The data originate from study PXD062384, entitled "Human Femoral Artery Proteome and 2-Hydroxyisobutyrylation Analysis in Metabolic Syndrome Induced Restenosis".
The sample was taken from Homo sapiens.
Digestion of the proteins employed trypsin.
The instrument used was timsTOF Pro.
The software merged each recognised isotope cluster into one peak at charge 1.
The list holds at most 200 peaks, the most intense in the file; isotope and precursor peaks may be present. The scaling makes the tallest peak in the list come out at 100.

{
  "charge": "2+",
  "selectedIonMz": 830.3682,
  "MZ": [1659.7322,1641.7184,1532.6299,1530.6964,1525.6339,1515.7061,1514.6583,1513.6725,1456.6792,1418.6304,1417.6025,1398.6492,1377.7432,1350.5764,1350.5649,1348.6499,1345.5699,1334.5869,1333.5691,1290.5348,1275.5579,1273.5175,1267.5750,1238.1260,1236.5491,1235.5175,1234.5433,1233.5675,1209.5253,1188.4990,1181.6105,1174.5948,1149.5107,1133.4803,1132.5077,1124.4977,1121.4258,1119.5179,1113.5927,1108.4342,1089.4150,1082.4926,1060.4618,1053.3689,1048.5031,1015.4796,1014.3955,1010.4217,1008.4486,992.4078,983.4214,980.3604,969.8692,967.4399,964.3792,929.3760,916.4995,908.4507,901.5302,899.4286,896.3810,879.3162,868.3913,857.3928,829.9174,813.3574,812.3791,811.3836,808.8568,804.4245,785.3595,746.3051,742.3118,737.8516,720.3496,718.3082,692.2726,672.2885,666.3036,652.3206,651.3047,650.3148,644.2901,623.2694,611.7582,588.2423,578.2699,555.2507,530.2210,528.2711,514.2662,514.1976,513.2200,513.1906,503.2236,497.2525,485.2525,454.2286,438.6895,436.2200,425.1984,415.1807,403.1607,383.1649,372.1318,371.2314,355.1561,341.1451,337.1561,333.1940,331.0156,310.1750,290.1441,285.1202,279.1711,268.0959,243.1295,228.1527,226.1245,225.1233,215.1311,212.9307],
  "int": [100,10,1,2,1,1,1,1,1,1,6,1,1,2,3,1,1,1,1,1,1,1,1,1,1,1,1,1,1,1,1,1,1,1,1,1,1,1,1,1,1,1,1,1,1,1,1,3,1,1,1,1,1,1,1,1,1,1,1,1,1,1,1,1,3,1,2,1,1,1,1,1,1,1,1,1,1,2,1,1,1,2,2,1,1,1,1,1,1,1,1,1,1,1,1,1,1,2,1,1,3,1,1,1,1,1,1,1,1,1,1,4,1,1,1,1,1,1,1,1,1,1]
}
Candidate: ELGATEC[+57.0215]INPQDYK and a sodium ion in place of a proton (+21.982 Da), position not fixed by the fragments [0.40]
Observed mass: 1658.722 Da
Annotated peaks:
y2	310.1750
y3	425.1984
y5	650.3148
y9	1188.4990
y12	1417.6025
y13	1530.6964
b2	243.1295
b6	623.2694
b8	896.3810
b9	1010.4217
b11	1235.5175
b12	1350.5649
y11-NH3++	672.2885
y13-NH3	1513.6725
b2-H2O	225.1233
b5-H2O	454.2286
b9-H2O	992.4078
parent	1659.7322